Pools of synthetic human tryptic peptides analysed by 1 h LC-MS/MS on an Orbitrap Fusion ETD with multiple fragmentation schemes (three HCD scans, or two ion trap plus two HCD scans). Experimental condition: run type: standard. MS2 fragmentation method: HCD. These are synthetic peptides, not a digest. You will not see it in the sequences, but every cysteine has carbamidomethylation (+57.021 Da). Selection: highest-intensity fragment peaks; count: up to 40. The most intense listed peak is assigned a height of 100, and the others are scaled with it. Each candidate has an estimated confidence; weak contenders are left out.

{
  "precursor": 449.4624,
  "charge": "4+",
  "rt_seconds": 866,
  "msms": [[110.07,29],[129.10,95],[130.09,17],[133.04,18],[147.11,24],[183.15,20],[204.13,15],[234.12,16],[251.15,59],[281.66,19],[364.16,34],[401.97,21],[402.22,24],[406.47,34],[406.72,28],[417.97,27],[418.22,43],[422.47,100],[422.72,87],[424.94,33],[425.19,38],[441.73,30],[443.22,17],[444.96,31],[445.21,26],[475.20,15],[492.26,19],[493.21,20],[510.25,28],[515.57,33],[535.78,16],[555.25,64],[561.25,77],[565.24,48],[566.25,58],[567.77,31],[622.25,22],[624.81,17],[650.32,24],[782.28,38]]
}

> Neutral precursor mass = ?
With 1.00728 as the proton mass, (m/z − 1.00728) × 4 = 1793.820 Da.

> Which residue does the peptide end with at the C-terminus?
The residue is lysine (K).

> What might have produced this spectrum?
LHTGEKPHICEECGK
Match probability: 0.99
Alternative assignments: none found

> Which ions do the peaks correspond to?
ion	m/z
H immonium	110.07
y1-H2O	129.10
y1-NH3	130.09
C(cam) immonium	133.04
y1	147.11
y2	204.13
b2	251.15
y3	364.16
b8-H2O++	441.73
precursor-H2O++++	444.96
precursor-NH3++++	445.21
y4-H2O	475.20
int EKPH	492.26
y4	493.21
y13+++	515.57
y14+++	561.25
y9++	565.24
y5	622.25
y6	782.28

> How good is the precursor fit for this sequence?
Expected m/z 449.4620; deviation +0.9 ppm.